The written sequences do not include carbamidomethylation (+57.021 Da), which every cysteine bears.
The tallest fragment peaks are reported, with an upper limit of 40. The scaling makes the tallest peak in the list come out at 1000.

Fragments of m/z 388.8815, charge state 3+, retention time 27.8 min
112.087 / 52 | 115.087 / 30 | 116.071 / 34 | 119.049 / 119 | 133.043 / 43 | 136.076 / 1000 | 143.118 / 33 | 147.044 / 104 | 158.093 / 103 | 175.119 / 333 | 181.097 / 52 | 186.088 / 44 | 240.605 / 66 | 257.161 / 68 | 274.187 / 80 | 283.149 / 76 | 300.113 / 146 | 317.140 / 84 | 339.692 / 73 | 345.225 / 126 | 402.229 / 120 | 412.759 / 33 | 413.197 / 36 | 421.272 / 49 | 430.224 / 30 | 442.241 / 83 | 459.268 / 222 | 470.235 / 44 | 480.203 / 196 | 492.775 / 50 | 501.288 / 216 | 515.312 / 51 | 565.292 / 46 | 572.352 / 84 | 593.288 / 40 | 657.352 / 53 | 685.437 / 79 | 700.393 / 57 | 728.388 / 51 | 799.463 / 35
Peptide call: YCRLLNAVR 0.99
Elemental formula: C50H85N17O13S | Calculated monoisotopic mass: 1163.6233 Da | Error: -0.6 ppm | Share of listed intensity explained: 74%
Assigned peaks:
136.076	imm Y
175.119	y1
459.268	y4
501.288	y8²⁺
480.203	b3
345.225	y3
158.093	y1-NH3
317.140	int. CR
572.352	y5
442.241	y4-NH3
274.187	y2
685.437	y6
257.161	y2-NH3
240.605	b3²⁺
112.087	imm R-NH3
492.775	y8-NH3²⁺
421.272	y7²⁺
565.292	a4
186.088	int. NA
133.043	imm C(cam)
593.288	b4
412.759	y7-NH3²⁺
430.224	int. CRL

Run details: Recorded for this sample: run type: standard. Fragmented by HCD. Origin: chemical peptide synthesis.